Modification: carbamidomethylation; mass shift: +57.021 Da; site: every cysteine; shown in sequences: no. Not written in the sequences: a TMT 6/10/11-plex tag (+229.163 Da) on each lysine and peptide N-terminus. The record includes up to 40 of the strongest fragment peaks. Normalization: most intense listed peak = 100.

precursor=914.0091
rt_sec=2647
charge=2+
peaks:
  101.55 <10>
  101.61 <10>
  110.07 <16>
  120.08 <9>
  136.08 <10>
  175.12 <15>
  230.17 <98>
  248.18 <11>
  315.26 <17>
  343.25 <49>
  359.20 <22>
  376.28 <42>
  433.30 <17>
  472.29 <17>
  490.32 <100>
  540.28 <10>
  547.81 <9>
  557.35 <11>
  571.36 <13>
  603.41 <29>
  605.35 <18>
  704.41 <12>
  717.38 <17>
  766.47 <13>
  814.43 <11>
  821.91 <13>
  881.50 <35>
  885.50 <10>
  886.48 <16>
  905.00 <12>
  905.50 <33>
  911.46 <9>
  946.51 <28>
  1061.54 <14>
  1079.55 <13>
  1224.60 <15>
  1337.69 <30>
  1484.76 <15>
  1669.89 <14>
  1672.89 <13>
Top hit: LFLYDNQVDNK (0.99)
Calculated mass: 1825.9980 Da | Bond coverage: 9 of 10 | From protein: Chloride channel protein (DQK91_03190, A0A6P1ZMN5) | Protein positions: 441-451 | Organism: Oceanidesulfovibrio marinus | Residues the ladder does not order: N6-Q7
Labelled peaks:
y1 376.28
y3 605.35
y4 704.41
y6 946.51
y7 1061.54
y8 1224.60
y10 1484.76
b1 343.25
b2 490.32
b3 603.41
b4 766.47
b5 881.50
b9 1337.69
a1 315.26
parent-18^2 905.00
parent-17^2 905.50
F immonium 120.08
Y immonium 136.08
whole tag 230.17

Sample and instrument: The sample was prepared from Oceanidesulfovibrio marinus. Conditions of this sample: run type: fraction series; strain: CS1; material: cells. Protease: trypsin. Spectra were recorded on Q Exactive Plus using HCD fragmentation.